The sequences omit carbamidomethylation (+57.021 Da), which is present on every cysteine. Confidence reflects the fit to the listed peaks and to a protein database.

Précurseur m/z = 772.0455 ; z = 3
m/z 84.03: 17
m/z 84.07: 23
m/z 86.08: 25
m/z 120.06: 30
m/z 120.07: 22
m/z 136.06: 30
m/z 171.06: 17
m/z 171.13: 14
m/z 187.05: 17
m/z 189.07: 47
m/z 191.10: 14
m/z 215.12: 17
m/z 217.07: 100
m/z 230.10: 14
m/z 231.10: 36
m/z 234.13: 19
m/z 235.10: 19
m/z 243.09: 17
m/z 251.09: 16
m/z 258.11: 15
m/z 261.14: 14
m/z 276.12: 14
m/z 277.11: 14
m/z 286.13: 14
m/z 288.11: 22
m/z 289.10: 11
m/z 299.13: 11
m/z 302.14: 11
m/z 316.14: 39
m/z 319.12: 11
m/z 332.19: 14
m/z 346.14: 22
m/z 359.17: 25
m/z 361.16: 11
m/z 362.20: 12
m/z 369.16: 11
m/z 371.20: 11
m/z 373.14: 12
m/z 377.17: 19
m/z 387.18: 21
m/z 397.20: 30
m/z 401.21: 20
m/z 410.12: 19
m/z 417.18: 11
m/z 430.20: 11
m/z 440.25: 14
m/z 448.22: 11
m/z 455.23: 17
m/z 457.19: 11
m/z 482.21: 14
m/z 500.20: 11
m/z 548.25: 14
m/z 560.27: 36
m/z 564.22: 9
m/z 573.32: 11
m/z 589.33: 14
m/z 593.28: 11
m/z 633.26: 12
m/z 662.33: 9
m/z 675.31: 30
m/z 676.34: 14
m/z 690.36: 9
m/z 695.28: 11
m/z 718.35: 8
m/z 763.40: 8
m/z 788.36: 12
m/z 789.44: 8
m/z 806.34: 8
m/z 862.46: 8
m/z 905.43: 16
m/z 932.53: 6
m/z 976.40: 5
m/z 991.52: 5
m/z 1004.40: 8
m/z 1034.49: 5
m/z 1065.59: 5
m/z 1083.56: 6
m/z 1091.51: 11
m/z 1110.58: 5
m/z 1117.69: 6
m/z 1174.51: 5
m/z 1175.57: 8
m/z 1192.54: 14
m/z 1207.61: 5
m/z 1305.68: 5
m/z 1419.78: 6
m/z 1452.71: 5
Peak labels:
ion	m/z
y3 +YSK	397.20
y4 +Y	560.27
y5 +D	675.31
y6 +M	806.34
y10	1192.54
y10-18	1174.51
Rank 1: SEVVAFTQFLTGEVMDYYSK
Confidence in the match: 0.90
Close rivals: none in contention
PTMs: none; Intensity explained: 9%; Bond coverage: 5 of 19; Precursor neutral mass: 2313.115 Da

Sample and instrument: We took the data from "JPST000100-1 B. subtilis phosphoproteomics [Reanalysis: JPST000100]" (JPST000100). The sample analysed here came from Bacillus subtilis. The sample: extract: phosphopeptide enrichment. Protease for the digest: trypsin. Data were collected on TripleTOF 5600.